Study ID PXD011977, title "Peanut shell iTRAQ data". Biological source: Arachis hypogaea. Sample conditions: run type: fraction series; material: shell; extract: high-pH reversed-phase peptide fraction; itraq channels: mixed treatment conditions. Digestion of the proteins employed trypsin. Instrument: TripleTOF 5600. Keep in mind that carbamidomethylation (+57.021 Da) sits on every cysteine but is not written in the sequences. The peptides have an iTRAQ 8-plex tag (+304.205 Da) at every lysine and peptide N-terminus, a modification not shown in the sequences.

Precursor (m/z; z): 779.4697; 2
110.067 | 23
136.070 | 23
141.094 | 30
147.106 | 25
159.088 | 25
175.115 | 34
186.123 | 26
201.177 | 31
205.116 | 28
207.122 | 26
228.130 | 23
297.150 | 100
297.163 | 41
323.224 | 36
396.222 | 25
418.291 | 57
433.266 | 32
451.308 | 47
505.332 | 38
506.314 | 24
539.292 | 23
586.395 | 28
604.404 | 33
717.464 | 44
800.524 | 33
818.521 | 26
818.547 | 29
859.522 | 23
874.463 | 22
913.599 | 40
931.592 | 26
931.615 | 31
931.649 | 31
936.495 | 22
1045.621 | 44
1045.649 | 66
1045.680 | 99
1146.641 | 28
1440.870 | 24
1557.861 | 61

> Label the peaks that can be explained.
b1 418.29, b2 505.33, b3 604.40, b5 818.52, b6 931.62, b7 1045.65, b11 1440.87, b3-H2O 586.40, b5-H2O 800.52, b6-H2O 913.60, internal LNPA 396.22

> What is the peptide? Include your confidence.
ISVLTLNPAQVV
Est. probability: 0.99
Next best: nothing close

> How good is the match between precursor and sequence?
Theory gives m/z 779.4795; the error is then -12.6 ppm.